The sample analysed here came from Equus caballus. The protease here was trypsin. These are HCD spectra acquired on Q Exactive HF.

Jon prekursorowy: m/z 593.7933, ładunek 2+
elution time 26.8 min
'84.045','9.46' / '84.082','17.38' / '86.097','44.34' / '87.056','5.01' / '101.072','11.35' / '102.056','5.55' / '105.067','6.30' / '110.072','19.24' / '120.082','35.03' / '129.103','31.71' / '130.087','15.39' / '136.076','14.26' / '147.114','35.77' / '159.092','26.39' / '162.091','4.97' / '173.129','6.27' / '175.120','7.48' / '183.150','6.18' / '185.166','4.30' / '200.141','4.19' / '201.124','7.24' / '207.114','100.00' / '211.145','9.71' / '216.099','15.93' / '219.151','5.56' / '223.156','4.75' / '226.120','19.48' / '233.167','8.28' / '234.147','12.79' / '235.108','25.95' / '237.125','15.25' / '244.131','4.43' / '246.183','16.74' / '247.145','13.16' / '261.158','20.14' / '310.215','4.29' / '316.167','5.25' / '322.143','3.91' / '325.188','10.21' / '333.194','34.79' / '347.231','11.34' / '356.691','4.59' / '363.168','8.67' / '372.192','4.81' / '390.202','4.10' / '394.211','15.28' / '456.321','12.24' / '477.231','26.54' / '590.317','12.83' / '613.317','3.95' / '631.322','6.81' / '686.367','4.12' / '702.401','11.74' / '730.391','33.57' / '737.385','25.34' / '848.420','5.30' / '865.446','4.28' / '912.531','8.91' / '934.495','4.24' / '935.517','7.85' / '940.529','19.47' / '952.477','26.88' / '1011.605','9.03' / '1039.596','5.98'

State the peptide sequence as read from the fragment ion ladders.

The precursor, m/z 593.7933 with charge state 2+, has neutral mass 1185.572 Da.

In the y series, reading runs from the C-terminus and begins at water plus a proton (19.018):
y1 147.114: +128.096 = K
y2 261.158: +114.044 = N
y3 390.202: +129.044 = E
y4 477.231: +87.029 = S
y5 590.317: +113.086 = L/I
y6 737.385: +147.068 = F
y7 865.446: +128.061 = Q
y8 952.477: +87.031 = S
Delta mass, final y ion to intact peptide (MH+): 234.10 = perhaps A + Y, or F + S, or H + P (order unknown)

b series (read from the N-terminus; start 1.007, a proton):
b2 235.108: +234.101 = perhaps A + Y, or F + S, or H + P (order unknown)
b3 322.143: +87.035 = S

These steps get as far as {234.101}SQFLSENK, leaving the gaps open. Leu and Ile weigh the same, so both are written L.

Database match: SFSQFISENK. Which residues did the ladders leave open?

Gap 234.101 -> SF (234.100)
Whole peptide: calculated 1185.567 Da, measured 1185.572.

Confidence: very strong
Peak labels:
- immonium E-H2O, 84.045
- immonium K-NH3, 84.082
- immonium L/I, 86.097
- immonium N, 87.056
- immonium Q, 101.072
- immonium E, 102.056
- immonium F, 120.082
- y1-H2O, 129.103
- y1-NH3, 130.087
- y1, 147.114
- internal IS-CO, 173.129
- internal IS, 201.124
- a2, 207.114
- internal SQ, 216.099
- b2, 235.108
- y2-NH3, 244.131
- y2, 261.158
- b3, 322.143
- internal FSQ, 363.168
- y3-H2O, 372.192
- y3, 390.202
- y4, 477.231
- y5, 590.317
- y6, 737.385
- y7-NH3, 848.420
- y7, 865.446
- y8, 952.477